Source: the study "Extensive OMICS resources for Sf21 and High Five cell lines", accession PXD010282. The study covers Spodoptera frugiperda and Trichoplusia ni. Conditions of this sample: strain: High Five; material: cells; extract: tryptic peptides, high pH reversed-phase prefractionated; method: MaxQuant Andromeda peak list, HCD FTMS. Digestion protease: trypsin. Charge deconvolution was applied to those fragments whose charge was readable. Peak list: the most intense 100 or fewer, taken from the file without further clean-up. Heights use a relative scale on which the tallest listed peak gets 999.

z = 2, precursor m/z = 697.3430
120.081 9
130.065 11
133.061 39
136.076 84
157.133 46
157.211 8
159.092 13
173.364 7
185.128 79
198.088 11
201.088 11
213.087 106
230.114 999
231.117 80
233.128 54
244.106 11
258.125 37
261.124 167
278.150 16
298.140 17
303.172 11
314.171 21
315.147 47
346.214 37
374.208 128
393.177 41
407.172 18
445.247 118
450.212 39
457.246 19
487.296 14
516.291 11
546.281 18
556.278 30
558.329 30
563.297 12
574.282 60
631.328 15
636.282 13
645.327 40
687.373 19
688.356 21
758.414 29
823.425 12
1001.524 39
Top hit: IAEPYIAWGYPN (0.99)
Modified residues: none
Backbone bonds with an ion: 8 of 11
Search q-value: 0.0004
Neutral mass: 1392.671 Da
Stretches of unproven order: I1-A2, P4-Y5, W8-G9
Fragment matches:
y1+	133.061
immonium Y	136.076
a2+	157.133
immonium W	159.092
b2+	185.128
internal AE	201.088
y2-NH3+	213.087
y2+	230.114
y2+ isotope	231.117
internal PY-CO	233.128
internal WG	244.106
internal AW	258.125
internal PY	261.124
internal AEP	298.140
b3+	314.171
internal AWG	315.147
internal PYI	374.208
y3+	393.177
internal WGY	407.172
internal PYIA	445.247
b5-H2O+	556.278
b5+	574.282
internal PYIAW	631.328
y5+	636.282
b6+	687.373
b7+	758.414
b9+	1001.524